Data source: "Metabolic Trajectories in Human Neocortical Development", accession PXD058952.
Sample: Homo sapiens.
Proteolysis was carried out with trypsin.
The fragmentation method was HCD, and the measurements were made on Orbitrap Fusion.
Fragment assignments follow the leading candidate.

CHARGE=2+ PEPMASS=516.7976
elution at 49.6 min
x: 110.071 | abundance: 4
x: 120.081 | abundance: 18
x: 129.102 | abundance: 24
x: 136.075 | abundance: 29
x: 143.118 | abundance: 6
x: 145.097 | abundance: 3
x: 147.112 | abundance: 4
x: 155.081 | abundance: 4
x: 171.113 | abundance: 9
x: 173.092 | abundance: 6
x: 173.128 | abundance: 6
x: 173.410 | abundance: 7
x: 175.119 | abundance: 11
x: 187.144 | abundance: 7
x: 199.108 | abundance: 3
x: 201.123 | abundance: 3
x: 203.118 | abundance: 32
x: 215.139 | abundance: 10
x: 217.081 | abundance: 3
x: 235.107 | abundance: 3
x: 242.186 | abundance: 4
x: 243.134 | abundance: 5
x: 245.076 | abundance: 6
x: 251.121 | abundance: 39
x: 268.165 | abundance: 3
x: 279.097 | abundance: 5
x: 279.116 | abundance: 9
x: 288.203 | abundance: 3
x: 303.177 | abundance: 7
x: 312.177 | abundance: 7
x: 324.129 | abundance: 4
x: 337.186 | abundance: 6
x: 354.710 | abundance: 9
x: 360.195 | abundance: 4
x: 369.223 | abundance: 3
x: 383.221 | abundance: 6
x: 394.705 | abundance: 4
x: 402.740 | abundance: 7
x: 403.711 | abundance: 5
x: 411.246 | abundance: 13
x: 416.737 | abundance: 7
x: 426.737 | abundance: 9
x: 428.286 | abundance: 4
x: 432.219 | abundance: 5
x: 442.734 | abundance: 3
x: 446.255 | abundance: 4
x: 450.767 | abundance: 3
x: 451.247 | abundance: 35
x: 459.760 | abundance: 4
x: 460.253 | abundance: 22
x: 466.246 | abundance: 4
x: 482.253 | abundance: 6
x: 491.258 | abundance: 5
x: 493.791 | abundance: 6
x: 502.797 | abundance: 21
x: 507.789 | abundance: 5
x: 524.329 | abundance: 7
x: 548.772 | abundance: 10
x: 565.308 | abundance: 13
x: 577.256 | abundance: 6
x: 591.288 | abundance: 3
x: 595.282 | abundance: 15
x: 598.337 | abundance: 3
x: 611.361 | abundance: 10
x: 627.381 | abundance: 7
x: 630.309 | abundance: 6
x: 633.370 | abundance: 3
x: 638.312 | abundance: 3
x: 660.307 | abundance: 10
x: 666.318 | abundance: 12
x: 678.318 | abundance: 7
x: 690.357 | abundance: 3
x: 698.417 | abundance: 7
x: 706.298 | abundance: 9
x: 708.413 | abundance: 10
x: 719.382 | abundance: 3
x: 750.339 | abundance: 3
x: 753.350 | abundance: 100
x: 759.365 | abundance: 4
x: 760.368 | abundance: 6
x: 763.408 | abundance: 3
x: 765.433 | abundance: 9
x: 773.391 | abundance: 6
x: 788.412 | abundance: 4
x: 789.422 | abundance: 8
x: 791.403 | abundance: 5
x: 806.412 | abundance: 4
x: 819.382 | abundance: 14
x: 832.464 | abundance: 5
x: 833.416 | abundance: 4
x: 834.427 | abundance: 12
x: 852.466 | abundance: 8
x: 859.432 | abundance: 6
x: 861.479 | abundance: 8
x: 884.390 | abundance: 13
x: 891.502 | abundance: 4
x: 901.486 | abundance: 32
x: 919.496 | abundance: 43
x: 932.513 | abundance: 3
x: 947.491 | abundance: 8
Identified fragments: none made
Peptide call: no reliable match
Observed mass: 1031.581 Da